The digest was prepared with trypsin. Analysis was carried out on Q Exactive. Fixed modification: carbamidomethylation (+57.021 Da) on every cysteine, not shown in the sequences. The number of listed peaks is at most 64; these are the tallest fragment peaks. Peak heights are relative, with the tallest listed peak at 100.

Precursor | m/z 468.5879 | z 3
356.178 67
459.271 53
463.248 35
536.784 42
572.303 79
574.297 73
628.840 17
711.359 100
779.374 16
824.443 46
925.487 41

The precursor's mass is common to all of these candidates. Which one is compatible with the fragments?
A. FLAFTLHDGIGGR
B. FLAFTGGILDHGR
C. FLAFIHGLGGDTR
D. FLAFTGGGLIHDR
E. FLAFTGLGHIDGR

It's A: FLAFTLHDGIGGR. How many b and y ions does each candidate match? 10 for A, 6 for B, 5 for C, 6 for D and 6 for E.

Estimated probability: 99%
Identified fragments: 356.178 [y(7) 2+]; 459.271 [y(5)]; 463.248 [y(9) 2+]; 536.784 [y(10) 2+]; 572.303 [y(11) 2+]; 574.297 [y(6)]; 628.840 [y(12) 2+]; 711.359 [y(7)]; 824.443 [y(8)]; 925.487 [y(9)]